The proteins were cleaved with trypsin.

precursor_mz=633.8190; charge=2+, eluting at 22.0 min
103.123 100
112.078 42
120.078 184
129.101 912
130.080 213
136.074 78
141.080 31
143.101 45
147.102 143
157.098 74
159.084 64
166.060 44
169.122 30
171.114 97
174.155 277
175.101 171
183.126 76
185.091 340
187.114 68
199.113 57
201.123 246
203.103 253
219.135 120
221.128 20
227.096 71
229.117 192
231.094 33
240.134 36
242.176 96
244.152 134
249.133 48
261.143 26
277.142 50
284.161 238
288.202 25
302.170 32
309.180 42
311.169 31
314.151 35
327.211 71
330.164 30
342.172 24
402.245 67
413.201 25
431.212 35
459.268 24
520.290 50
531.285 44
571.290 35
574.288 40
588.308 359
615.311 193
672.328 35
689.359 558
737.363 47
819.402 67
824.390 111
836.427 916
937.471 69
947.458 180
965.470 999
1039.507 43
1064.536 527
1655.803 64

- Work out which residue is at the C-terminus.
  The residue is arginine (R).

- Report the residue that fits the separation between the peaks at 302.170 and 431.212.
  The gap amounts to 129.042; the matching residue is glutamate (E) at residue mass 129.043.

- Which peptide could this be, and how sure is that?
  - TTVEFTGENLR | very strong

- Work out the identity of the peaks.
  {"288.202": "y2 +LR", "402.245": "y3 +N", "531.285": "y4 +E", "588.308": "y5 +G", "689.359": "y6 +T", "836.427": "y7 +F", "965.470": "y8 +E", "1064.536": "y9 +V", "203.103": "b2 +TT", "302.170": "b3 +V", "431.212": "b4 +E", "571.290": "y5-NH3", "672.328": "y6-NH3", "819.402": "y7-NH3", "947.458": "y8-H2O", "574.288": "y10-H2O++", "185.091": "b2-H2O", "284.161": "b3-H2O", "413.201": "b4-H2O", "201.123": "internal TV", "229.117": "internal VE", "330.164": "internal TVE", "120.078": "F immonium"}

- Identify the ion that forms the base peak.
  Ion: y8. m/z: 965.470. Corresponds to the last 8 residues (EFTGENLR), charge 1+.

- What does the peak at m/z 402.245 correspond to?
  The ion y3 accounts for m/z 402.245: the last 3 residues (NLR), charge 1+.

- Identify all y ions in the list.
  y2, y3, y4, y5, y6, y7, y8 and y9.